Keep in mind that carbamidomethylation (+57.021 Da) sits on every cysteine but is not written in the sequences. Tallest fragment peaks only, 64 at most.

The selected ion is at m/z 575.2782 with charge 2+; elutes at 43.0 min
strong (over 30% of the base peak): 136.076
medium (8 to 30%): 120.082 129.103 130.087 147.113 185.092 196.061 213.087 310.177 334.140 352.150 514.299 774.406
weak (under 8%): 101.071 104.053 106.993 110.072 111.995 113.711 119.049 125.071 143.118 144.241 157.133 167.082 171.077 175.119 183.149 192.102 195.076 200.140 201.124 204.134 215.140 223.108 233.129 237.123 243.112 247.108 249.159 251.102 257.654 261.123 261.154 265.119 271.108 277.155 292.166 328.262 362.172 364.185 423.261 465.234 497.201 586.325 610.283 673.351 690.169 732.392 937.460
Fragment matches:
- y1, 147.113
- y2, 310.177
- y3, 423.261
- y4, 586.325
- y5, 673.351
- y6, 774.406
- y7, 937.460
- b2, 213.087
- y1-H2O, 129.103
- y1-NH3, 130.087
- y2-H2O, 292.166
- b2-H2O, 195.076
- a2, 185.092
- int. SY-CO, 223.108
- int. PY-CO, 233.129
- int. YT-CO, 237.123
- int. YT-H2O, 247.108
- int. YI-CO, 249.159
- int. SY, 251.102
- int. PY, 261.123
- int. YT, 265.119
- int. YI, 277.155
- int. YTS-H2O, 334.140
- int. YTS, 352.150
- int. PYT, 362.172
- int. SYI, 364.185
- int. TSYI, 465.234
- immonium Y, 136.076
Plausible peptides: {"DPYTSYIYK": 0.99}
PTMs: none
Formula: C55H76N10O17
Theoretical neutral mass: 1148.5390 Da
Matched intensity: 76%
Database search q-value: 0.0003
Protein match: Carboxyl-terminal protease (TPE_1680, S5ZNK7)
Protein positions: 81-89
Precursor neutral mass: 1148.542 Da
Residues whose order the peaks leave open: D1-P2

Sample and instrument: Recorded for this sample: organism: Treponema pedis; material: cell pellet. The digestion used trypsin. Analysis was carried out on Q Exactive.